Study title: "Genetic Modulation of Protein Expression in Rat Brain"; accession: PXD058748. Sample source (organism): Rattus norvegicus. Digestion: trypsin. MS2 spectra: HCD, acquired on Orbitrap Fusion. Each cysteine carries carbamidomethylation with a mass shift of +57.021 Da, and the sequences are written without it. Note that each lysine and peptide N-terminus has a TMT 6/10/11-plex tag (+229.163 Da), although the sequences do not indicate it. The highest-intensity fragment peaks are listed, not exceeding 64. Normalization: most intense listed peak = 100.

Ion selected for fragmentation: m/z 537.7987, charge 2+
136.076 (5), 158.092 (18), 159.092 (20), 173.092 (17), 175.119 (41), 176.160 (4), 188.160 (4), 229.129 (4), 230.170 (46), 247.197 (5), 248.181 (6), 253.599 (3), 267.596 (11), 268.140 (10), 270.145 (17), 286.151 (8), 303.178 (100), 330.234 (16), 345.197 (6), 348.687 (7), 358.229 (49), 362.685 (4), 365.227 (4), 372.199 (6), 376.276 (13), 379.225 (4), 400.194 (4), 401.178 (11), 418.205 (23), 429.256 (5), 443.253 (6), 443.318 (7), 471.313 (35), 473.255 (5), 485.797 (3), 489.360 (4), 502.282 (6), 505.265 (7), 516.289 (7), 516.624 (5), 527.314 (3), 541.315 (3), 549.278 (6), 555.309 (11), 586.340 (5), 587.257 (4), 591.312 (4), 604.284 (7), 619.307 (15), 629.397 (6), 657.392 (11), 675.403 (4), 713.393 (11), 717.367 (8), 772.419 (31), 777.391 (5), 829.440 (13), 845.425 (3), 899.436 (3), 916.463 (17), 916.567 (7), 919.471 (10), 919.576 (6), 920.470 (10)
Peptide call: QLWDGAR, firm, 99%
PTMs: only the fixed ones
Formula: C45[13C]4H76N13[15N]O13
Monoisotopic mass: 1073.5821 Da
Share of listed intensity explained: 61%
Bond coverage: 6 of 6
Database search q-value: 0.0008
Measured neutral mass: 1073.583 Da
Fragment ions:
- 175.119: y1
- 303.178: y3
- 418.205: y4
- 604.284: y5
- 717.367: y6
- 358.229: b1
- 471.313: b2
- 657.392: b3
- 772.419: b4
- 829.440: b5
- 158.092: y1-NH3
- 229.129: y2-NH3
- 286.151: y3-NH3
- 400.194: y4-H2O
- 401.178: y4-NH3
- 587.257: y5-NH3
- 330.234: a1
- 443.318: a2
- 629.397: a3
- 159.092: W immonium
- 230.170: tag ion